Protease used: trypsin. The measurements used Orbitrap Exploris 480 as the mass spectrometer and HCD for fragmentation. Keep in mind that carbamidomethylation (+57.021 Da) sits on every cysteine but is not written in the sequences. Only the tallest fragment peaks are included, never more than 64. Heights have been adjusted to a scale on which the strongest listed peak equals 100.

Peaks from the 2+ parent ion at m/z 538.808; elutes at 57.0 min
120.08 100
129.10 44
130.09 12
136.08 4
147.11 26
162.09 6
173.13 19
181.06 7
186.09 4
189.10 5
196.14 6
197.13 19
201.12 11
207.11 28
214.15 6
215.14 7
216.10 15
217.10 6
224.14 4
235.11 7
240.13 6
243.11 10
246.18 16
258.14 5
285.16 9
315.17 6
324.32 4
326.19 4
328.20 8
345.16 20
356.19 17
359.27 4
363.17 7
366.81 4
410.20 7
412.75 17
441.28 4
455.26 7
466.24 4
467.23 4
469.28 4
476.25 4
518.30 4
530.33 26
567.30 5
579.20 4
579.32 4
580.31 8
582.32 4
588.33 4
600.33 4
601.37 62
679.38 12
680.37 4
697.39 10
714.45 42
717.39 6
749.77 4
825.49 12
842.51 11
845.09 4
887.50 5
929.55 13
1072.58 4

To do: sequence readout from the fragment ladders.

With m/z 538.808 and charge 2+, the precursor has a neutral mass of 1075.601 Da.

Beginning at water plus a proton (19.018), read the y ions from the C-terminus:
y1 147.11: +128.09 = K
y2 246.18: +99.07 = V
y3 359.27: +113.09 = L/I
y5 530.33: +171.06 = a gap, perhaps G + N
y6 601.37: +71.04 = A
y7 714.45: +113.08 = L/I
y8 842.51: +128.06 = Q
y9 929.55: +87.04 = S
From the last y ion up to MH+: 147.06 = F

The b ions, taken from the N-terminus, build up from a proton (1.007):
b2 235.11: +234.10 = a gap, perhaps A + Y, or F + S, or H + P
b3 363.17: +128.06 = Q
b4 476.25: +113.08 = L/I

Sequence with mass gaps: FSQLA[gap 171.06]LVK. Mass does not tell L from I, so L stands for either.

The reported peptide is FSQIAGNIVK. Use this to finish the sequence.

GN accounts for the 171.06 gap (calc. 171.064).
Its calculated mass is 1075.603 Da, and the precursor gives 1075.601.

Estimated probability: 0.99
Identified fragments: imm F at 120.08; y1-H2O at 129.10; y1-NH3 at 130.09; y1 at 147.11; a2 at 207.11; internal SQ at 216.10; b2-H2O at 217.10; b2 at 235.11; internal AGN at 243.11; y2 at 246.18; internal GNI at 285.16; b3-H2O at 345.16; internal IAGN at 356.19; y3 at 359.27; b3 at 363.17; b4 at 476.25; y5 at 530.33; y6 at 601.37; y7 at 714.45; y8-NH3 at 825.49; y8 at 842.51; y9 at 929.55